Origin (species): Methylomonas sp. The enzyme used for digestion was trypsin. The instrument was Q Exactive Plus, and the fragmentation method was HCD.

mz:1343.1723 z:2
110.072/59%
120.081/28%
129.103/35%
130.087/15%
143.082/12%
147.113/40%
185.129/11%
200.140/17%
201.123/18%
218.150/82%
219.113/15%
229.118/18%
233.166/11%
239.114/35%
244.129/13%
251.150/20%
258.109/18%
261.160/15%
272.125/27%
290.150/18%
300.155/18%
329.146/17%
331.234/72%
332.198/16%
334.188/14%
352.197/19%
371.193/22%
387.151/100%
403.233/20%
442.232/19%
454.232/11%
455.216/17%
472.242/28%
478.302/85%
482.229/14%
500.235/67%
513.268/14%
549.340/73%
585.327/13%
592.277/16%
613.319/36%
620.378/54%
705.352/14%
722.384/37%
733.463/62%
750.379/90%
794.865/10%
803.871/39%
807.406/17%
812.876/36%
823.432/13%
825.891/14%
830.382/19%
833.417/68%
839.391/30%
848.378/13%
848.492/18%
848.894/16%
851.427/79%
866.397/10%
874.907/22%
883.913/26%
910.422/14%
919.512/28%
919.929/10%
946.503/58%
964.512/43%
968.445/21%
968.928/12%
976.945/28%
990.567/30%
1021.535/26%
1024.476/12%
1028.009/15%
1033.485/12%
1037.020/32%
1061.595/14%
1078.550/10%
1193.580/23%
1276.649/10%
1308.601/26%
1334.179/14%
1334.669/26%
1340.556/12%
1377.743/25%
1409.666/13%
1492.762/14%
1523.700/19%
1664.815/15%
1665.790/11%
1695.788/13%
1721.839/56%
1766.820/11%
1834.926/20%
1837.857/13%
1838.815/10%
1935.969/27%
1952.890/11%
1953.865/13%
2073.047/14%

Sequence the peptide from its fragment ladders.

Converting the precursor at m/z 1343.1723 (2+) to neutral mass gives 2684.330 Da.

y ladder (C-terminus first), start = water + proton (19.018):
y1 147.113: +128.095 = K
y2 218.150: +71.037 = A
y3 331.234: +113.084 = L/I
y4 478.302: +147.068 = F
y5 549.340: +71.038 = A
y6 620.378: +71.038 = A
y7 733.463: +113.085 = L/I
y8 848.492: +115.029 = D
y10 990.567: +142.075 = tentatively A + A
y11 1061.595: +71.028 = A
y? 1377.743: +316.148 = perhaps C(+57.02) + R (order unknown)
y? 1492.762: +115.019 = D
y? 1664.815: +172.053 = perhaps D + G (order unknown)
y? 1721.839: +57.024 = G
y? 1834.926: +113.087 = L/I
y? 1935.969: +101.043 = T
y? 2073.047: +137.078 = H
Delta (MH+ - last y): 612.29 = a gap that this step does not resolve

b series, reading in from the N-terminus, initial value a proton (1.007):
b? 272.125: +271.118 = perhaps D + R (order unknown)
b? 387.151: +115.026 = D
b? 500.235: +113.084 = L/I
b? 613.319: +113.084 = L/I
b? 750.379: +137.060 = H
b? 851.427: +101.048 = T
b? 964.512: +113.085 = L/I
b? 1021.535: +57.023 = G
b? 1078.550: +57.015 = G
b? 1193.580: +115.030 = D
b? 1308.601: +115.021 = D
b? 1409.666: +101.065 = T
b? 1523.700: +114.034 = N
b? 1695.788: +172.088 = perhaps A + T (order unknown)
b? 1766.820: +71.032 = A
b? 1837.857: +71.037 = A
b? 1952.890: +115.033 = D

Joining the ladders at b 1523.700 and y 1061.595: 101.05 = T

Putting the steps together: {271.118}DLLHTLGGDDTNTAAADLAAFLAK. This is not a full sequence. L stands for leucine or isoleucine, which have the same mass.

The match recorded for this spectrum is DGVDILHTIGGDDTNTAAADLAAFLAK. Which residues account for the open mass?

- DGV: calculated 271.117, observed 271.118
Total: 2684.329 Da calculated, 2684.330 Da from the precursor.

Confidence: confident
Annotation: imm H = 110.072, imm F = 120.081, y1-H2O = 129.103, y1-NH3 = 130.087, internal AA = 143.082, y1 = 147.113, internal LA = 185.129, y2-H2O = 200.140, y2-NH3 = 201.123, y2 = 218.150, internal AF = 219.113, internal DI = 229.118, internal FL-CO = 233.166, internal HT = 239.114, a3 = 244.129, internal LH = 251.150, internal AAD = 258.109, internal FL = 261.160, b3 = 272.125, internal AAF = 290.150, internal ADL = 300.155, internal AAAD = 329.146, y3 = 331.234, internal AFL = 332.198, internal LHT-H2O = 334.188, internal LHT = 352.197, internal AADL = 371.193, b4 = 387.151, internal LAAF = 403.233, a5 = 472.242, y4 = 478.302, b5-H2O = 482.229, b5 = 500.235, y5 = 549.340, a6 = 585.327, b6 = 613.319, y6 = 620.378, a7 = 722.384, y7 = 733.463, b7 = 750.379, b16-H2O(2+) = 803.871, b16(2+) = 812.876, a8 = 823.432, b8-H2O = 833.417, b17-H2O(2+) = 839.391, y8 = 848.492, b8 = 851.427, b18-H2O(2+) = 874.907, b18(2+) = 883.913, b19-H2O(2+) = 910.422, b9-H2O = 946.503, b9 = 964.512, b20(2+) = 976.945, y10 = 990.567, b10 = 1021.535, b21-H2O(2+) = 1024.476, y21-H2O(2+) = 1028.009, b21(2+) = 1033.485, y21(2+) = 1037.020, y11 = 1061.595, b11 = 1078.550, b12 = 1193.580, y26-H2O(2+) = 1276.649, b13 = 1308.601, parent-H2O(2+) = 1334.179, parent-NH3(2+) = 1334.669, y14 = 1377.743, b14 = 1409.666, y15 = 1492.762, b15 = 1523.700, y17 = 1664.815, b17 = 1695.788, y18 = 1721.839, b18 = 1766.820, y19 = 1834.926, b19 = 1837.857, y20 = 1935.969, b20 = 1952.890, y21 = 2073.047